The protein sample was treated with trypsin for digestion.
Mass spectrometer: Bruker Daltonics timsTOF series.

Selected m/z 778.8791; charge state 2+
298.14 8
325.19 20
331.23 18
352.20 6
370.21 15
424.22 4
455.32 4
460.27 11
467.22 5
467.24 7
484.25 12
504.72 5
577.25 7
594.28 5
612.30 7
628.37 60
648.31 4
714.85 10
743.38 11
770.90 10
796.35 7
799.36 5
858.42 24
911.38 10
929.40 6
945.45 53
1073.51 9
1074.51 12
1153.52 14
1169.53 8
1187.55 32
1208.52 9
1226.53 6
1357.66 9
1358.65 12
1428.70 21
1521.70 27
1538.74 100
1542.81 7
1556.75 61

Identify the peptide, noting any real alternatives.
1. QAGLNQSDDPAEIAK (confident)

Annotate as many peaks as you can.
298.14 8 internal-PAE
325.19 20 ?
331.23 18 y3
352.20 6 b4-H2O
370.21 15 b4
424.22 4 ?
455.32 4 ?
460.27 11 y4
467.22 5 b5-NH3
467.24 7 ?
484.25 12 b5
504.72 5 ?
577.25 7 ?
594.28 5 y11 2+
612.30 7 b6
628.37 60 y6
648.31 4 ?
714.85 10 y14 2+
743.38 11 y7
770.90 10 ?
796.35 7 b8-H2O
799.36 5 ?
858.42 24 y8
911.38 10 b9-H2O
929.40 6 b9
945.45 53 y9
1073.51 9 y10
1074.51 12 y10 isotope
1153.52 14 ?
1169.53 8 y11-H2O
1187.55 32 y11
1208.52 9 b12-H2O
1226.53 6 b12
1357.66 9 y13
1358.65 12 y13 isotope
1428.70 21 y14
1521.70 27 ?
1538.74 100 ?
1542.81 7 ?
1556.75 61 precursor